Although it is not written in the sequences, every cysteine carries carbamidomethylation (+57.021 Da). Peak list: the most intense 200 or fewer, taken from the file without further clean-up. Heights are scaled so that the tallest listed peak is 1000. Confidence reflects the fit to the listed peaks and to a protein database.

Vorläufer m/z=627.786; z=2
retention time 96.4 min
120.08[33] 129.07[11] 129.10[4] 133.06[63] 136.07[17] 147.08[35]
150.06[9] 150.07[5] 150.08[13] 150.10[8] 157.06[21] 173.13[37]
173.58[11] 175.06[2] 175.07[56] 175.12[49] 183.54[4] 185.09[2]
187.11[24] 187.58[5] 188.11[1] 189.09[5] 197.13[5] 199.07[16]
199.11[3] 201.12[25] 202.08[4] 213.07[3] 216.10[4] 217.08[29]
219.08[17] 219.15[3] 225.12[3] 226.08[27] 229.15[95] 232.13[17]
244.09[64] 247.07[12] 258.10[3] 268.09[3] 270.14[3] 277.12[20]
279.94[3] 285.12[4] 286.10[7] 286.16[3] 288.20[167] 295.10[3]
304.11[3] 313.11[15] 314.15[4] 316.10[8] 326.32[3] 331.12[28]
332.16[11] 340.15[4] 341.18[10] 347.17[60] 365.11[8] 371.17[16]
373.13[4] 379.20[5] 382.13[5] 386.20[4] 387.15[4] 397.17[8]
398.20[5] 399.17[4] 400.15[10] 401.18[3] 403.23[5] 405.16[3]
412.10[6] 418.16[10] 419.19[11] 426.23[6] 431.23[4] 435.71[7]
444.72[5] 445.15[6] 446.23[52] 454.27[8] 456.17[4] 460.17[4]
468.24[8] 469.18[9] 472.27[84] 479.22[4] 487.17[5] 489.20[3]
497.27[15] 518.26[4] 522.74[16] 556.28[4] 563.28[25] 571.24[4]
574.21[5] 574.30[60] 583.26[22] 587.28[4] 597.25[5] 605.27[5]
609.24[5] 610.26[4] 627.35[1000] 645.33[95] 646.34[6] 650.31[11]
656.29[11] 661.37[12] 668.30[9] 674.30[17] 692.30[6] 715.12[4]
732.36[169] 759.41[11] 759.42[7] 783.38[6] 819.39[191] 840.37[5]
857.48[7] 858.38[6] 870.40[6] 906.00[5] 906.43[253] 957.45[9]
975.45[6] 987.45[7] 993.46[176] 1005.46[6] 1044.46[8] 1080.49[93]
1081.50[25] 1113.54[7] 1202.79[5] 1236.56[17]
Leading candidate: SSSSSSSAQVGDR (confidence 90%)
Modified residues: none
Theoretical neutral mass: 1253.5484 Da
Intensity explained: 38%
Cleavages seen: 10 of 12
Precursor neutral mass: 1253.557 Da
Specificity: one end was not made by the enzyme
Matched peaks:
- 175.12: y1
- 347.17: y3
- 446.23: y4
- 574.30: y5
- 645.33: y6
- 732.36: y7
- 819.39: y8
- 906.43: y9
- 993.46: y10
- 1080.49: y11
- 175.07: b2
- 556.28: y5-H2O
- 444.72: y9-H2O++
- 975.45: y10-H2O
- 157.06: b2-H2O
- 244.09: b3-H2O
- 331.12: b4-H2O
- 418.16: b5-H2O
- 147.08: a2
- 386.20: int(SAQV)
- 646.34: y6 13C

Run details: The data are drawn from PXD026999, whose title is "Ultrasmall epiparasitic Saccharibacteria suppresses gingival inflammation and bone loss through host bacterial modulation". The sample under study is from Schaalia odontolytica. The study asks how association with the ultrasmall epibiont Saccharibacteria (TM7) changes its host bacterium Schaalia odontolytica XH001 and its ability to induce periodontal inflammation. Cell wall proteomes of XH001 cultures with and without the TM7 epibiont (5 biological replicates each) were compared by nanoLC-MS/MS. Cleavage enzyme: trypsin. Data were collected on Orbitrap Fusion.